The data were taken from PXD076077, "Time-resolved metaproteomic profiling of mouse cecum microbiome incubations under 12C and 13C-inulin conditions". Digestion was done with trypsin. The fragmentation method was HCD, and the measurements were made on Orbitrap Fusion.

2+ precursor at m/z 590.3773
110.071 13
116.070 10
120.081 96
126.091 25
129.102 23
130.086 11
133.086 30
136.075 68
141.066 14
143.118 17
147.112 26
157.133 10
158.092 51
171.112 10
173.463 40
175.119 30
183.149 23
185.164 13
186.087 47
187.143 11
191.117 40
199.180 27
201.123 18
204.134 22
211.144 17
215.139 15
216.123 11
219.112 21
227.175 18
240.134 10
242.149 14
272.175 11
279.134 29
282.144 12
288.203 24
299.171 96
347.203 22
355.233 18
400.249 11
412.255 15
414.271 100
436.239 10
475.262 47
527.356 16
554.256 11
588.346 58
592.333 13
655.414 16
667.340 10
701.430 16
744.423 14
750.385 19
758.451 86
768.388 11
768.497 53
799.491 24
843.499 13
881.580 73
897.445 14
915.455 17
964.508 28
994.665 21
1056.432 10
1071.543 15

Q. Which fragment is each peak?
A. y1-H2O (129.102); y1-NH3 (130.086); y1 (147.112); a2 (158.092); b2 (186.087); y2 (204.134); b3-NH3 (282.144); b3 (299.171); internal ILQ (355.233); b4 (412.255); y4 (414.271); y5 (527.356); y6 (655.414); y7 (768.497); y8 (881.580); y9 (994.665)

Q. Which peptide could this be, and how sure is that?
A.
1) NAIILQLPIGK, 0.99

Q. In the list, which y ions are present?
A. y1, y2, y4, y5, y6, y7, y8 and y9.

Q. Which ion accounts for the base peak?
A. mz=414.271; ion=y4; description=the last 4 residues (PIGK), charge 1+